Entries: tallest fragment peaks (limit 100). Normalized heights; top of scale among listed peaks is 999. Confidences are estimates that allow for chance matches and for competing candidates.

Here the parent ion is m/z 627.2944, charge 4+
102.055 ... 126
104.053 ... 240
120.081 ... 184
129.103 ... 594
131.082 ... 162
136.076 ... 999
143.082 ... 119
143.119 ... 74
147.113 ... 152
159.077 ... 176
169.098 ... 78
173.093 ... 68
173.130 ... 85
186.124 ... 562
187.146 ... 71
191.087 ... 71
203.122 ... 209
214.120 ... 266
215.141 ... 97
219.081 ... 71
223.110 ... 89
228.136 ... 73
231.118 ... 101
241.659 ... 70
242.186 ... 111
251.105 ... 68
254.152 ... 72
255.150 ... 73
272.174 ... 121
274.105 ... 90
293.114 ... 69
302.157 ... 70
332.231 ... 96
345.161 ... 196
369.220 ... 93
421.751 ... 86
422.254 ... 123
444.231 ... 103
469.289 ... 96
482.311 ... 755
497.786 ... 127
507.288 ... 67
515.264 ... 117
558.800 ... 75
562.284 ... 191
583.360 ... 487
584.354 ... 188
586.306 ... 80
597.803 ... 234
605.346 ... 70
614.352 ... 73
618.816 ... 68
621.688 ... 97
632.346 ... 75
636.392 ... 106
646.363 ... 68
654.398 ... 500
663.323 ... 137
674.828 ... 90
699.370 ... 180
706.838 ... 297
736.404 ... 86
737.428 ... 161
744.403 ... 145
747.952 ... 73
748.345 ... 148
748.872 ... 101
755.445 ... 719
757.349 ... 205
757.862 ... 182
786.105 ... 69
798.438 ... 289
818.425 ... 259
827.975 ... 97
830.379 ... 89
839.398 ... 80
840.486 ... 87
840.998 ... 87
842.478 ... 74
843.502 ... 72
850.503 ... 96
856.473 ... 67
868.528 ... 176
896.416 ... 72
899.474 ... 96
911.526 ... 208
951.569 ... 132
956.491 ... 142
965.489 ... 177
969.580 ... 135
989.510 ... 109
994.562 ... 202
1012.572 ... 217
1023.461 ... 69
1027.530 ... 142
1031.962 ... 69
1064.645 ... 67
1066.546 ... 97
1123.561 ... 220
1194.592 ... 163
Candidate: NVMVAAEDYTSMAGTFGEYHGKK [very strong]
PTMs: none | Error: +7.2 ppm | Share of listed intensity explained: 40% | Source protein: Acetyl-CoA carboxylase, carboxyltransferase component (SAMN02745219_00002, A0A1M6A4P3) | Order not shown by the fragments: N1-V2, G17-E18, G21-K22
What each peak is: y1 = 147.113 | y3 = 332.231 | y4 = 469.289 | y5 = 632.346 | y7 = 818.425 | y8 = 965.489 | y9 = 1066.546 | y10 = 1123.561 | y10++ = 562.284 | y11 = 1194.592 | y11++ = 597.803 | y12++ = 663.323 | y13++ = 706.838 | y14++ = 757.349 | y16++ = 896.416 | y19++ = 1031.962 | b2 = 214.120 | b3 = 345.161 | b4 = 444.231 | b5 = 515.264 | b6 = 586.306 | b8 = 830.379 | y1-H2O = 129.103 | y14-H2O++ = 748.345 | y19-NH3++ = 1023.461 | a2 = 186.124 | int MVA = 302.157 | imm(E) = 102.055 | imm(M) = 104.053 | imm(F) = 120.081 | imm(Y) = 136.076

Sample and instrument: Source species: Desulfofundulus sp. TPOSR. Conditions of this sample: strain: TPOSR (DSM 110707); genome: GCF_011393055.1; material: cells; treatment: lactate (20 mM) as electron donor; time: mid-exponential phase. Cleavage enzyme: trypsin. Instrument and fragmentation method: Orbitrap Exploris 480, HCD.